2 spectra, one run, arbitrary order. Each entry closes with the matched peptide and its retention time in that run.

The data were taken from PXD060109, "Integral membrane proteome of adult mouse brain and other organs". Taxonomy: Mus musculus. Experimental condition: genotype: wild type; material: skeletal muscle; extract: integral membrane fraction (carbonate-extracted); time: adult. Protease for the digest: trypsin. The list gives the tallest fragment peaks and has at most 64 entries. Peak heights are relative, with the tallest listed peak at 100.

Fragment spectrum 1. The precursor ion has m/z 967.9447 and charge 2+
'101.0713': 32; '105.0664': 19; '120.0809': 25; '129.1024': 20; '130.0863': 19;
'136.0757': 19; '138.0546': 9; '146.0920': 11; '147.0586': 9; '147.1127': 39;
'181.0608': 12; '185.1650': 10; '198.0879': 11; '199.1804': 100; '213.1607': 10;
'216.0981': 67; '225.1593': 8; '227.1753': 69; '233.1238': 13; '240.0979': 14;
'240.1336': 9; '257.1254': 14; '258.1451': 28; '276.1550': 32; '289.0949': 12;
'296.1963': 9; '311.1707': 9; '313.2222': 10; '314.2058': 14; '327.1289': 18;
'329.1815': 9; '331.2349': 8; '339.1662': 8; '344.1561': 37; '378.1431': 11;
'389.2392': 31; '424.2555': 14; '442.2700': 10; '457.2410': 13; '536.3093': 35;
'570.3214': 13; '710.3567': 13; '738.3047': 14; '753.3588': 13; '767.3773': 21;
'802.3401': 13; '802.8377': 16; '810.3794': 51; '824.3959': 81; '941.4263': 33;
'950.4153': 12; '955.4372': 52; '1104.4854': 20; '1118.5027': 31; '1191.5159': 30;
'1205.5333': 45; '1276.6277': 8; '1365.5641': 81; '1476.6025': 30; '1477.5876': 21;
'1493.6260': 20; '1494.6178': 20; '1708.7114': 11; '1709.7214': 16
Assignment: LLSQQC[+57.0215]SYMGGC[+71.0371]FLEK, probable
Fragment annotation:
'101.0713': 32 imm. Q; '105.0664': 19 unassigned; '120.0809': 25 imm. F; '129.1024': 20 y1-H2O; '130.0863': 19 y1-NH3;
'136.0757': 19 imm. Y; '138.0546': 9 unassigned; '146.0920': 11 unassigned; '147.0586': 9 unassigned; '147.1127': 39 y1;
'181.0608': 12 unassigned; '185.1650': 10 unassigned; '198.0879': 11 internal-SQ-H2O; '199.1804': 100 a2; '213.1607': 10 unassigned;
'216.0981': 67 internal-SQ; '225.1593': 8 unassigned; '227.1753': 69 b2; '233.1238': 13 unassigned; '240.0979': 14 unassigned;
'240.1336': 9 unassigned; '257.1254': 14 internal-QQ; '258.1451': 28 y2-H2O; '276.1550': 32 y2; '289.0949': 12 internal-QC[+57.0215];
'296.1963': 9 b3-H2O; '311.1707': 9 internal-LSQ-H2O; '313.2222': 10 unassigned; '314.2058': 14 b3; '327.1289': 18 unassigned;
'329.1815': 9 internal-LSQ; '331.2349': 8 unassigned; '339.1662': 8 unassigned; '344.1561': 37 internal-SQQ; '378.1431': 11 unassigned;
'389.2392': 31 y3; '424.2555': 14 b4-H2O; '442.2700': 10 b4; '457.2410': 13 internal-LSQQ; '536.3093': 35 y4;
'570.3214': 13 b5; '710.3567': 13 y5; '738.3047': 14 y12-H2O++; '753.3588': 13 unassigned; '767.3773': 21 y6;
'802.3401': 13 y13-H2O++; '802.8377': 16 y13-NH3++; '810.3794': 51 unassigned; '824.3959': 81 y7; '941.4263': 33 unassigned;
'950.4153': 12 unassigned; '955.4372': 52 y8; '1104.4854': 20 unassigned; '1118.5027': 31 y9; '1191.5159': 30 unassigned;
'1205.5333': 45 y10; '1276.6277': 8 unassigned; '1365.5641': 81 y11; '1476.6025': 30 y12-NH3; '1477.5876': 21 unassigned;
'1493.6260': 20 y12; '1494.6178': 20 y12 isotope; '1708.7114': 11 y14; '1709.7214': 16 y14 isotope
RT: 99.8 min

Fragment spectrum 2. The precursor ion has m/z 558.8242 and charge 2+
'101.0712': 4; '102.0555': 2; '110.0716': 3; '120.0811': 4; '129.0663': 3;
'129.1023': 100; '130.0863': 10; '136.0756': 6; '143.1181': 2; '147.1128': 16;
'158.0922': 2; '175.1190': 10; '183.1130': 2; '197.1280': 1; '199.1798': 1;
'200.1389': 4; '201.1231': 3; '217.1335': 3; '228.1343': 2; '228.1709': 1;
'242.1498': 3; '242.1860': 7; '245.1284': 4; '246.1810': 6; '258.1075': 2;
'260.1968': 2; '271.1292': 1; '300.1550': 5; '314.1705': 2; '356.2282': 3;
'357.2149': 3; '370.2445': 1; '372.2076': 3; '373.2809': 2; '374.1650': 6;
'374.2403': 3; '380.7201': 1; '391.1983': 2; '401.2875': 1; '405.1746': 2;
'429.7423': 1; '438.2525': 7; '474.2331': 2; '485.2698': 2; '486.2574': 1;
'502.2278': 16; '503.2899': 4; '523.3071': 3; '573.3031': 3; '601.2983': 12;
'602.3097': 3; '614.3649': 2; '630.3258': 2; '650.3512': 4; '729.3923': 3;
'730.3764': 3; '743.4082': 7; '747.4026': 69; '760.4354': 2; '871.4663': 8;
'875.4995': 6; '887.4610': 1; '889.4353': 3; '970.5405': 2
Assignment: AGLKPFEQVK, confident
Fragment annotation:
'101.0712': 4 a2; '102.0555': 2 imm. E; '110.0716': 3 unassigned; '120.0811': 4 imm. F; '129.0663': 3 b2;
'129.1023': 100 y1-H2O; '130.0863': 10 y1-NH3; '136.0756': 6 unassigned; '143.1181': 2 unassigned; '147.1128': 16 y1;
'158.0922': 2 unassigned; '175.1190': 10 unassigned; '183.1130': 2 unassigned; '197.1280': 1 unassigned; '199.1798': 1 unassigned;
'200.1389': 4 internal-QV-CO; '201.1231': 3 unassigned; '217.1335': 3 internal-PF-CO; '228.1343': 2 internal-QV; '228.1709': 1 y2-H2O;
'242.1498': 3 b3; '242.1860': 7 internal-LK; '245.1284': 4 internal-PF; '246.1810': 6 y2; '258.1075': 2 internal-EQ;
'260.1968': 2 unassigned; '271.1292': 1 unassigned; '300.1550': 5 unassigned; '314.1705': 2 unassigned; '356.2282': 3 y3-H2O;
'357.2149': 3 y3-NH3; '370.2445': 1 b4; '372.2076': 3 b7++; '373.2809': 2 unassigned; '374.1650': 6 unassigned;
'374.2403': 3 y3; '380.7201': 1 unassigned; '391.1983': 2 unassigned; '401.2875': 1 unassigned; '405.1746': 2 internal-FEQ;
'429.7423': 1 y7-NH3++; '438.2525': 7 y7++; '474.2331': 2 unassigned; '485.2698': 2 y4-H2O; '486.2574': 1 y4-NH3;
'502.2278': 16 internal-PFEQ; '503.2899': 4 unassigned; '523.3071': 3 y9++; '573.3031': 3 unassigned; '601.2983': 12 internal-PFEQV;
'602.3097': 3 unassigned; '614.3649': 2 b6; '630.3258': 2 unassigned; '650.3512': 4 y5; '729.3923': 3 y6-H2O;
'730.3764': 3 y6-NH3; '743.4082': 7 b7; '747.4026': 69 y6; '760.4354': 2 unassigned; '871.4663': 8 b8;
'875.4995': 6 y7; '887.4610': 1 unassigned; '889.4353': 3 unassigned; '970.5405': 2 b9
RT: 62.0 min